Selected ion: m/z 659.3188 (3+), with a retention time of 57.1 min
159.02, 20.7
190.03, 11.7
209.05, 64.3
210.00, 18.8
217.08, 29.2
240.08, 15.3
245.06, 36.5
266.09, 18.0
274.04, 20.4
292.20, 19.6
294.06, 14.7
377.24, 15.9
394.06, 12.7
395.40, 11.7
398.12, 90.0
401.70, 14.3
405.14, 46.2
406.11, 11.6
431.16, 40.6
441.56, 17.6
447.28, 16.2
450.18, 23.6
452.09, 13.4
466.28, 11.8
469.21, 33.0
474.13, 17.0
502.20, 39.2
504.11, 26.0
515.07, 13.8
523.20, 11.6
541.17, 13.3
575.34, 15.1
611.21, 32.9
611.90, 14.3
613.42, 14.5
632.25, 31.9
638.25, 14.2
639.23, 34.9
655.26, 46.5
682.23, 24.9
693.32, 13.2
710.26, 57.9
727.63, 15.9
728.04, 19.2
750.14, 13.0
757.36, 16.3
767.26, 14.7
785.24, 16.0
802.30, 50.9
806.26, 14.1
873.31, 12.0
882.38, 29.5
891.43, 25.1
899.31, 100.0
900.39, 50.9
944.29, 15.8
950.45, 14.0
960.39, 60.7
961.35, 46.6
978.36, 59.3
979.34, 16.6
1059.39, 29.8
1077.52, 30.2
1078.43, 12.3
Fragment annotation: 190.03 y2 +GN, 398.12 y4 +HA, 469.21 y5 +A, 655.26 y6 +W, 802.30 y7 +F, 401.70 y7 2+, 899.31 y8 +P, 450.18 y8 2+, 292.20 b3 +GPH, 405.14 b4 +L, 504.11 b5 +V, 632.25 b6 +Q, 891.43 b9 +SDG, 978.36 b10 +S, 1077.52 b11 +V, 452.09 y5-NH3, 638.25 y6-NH3, 785.24 y7-NH3, 274.04 b3-H2O, 873.31 b9-H2O, 960.39 y18 2+ or b10-H2O, 159.02 W immonium, 406.11 b4 13C, 900.39 y8 13C, 979.34 b10 13C, 1078.43 b11 13C
Best candidate: GPHLVQSDGSVPFWAHAGN (very strong, 99%)
Formula: C89H126N26O26
Theoretical neutral mass: 1974.9337 Da
Intensity explained: 50%
Bonds covered: 12 of 18
Neutral mass: 1974.935 Da
Cleavage: one end was not made by the enzyme

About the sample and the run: Protein cleavage by trypsin. MS2 fragmentation method: HCD. MS2 resolution: low (0.5 m/z tolerance).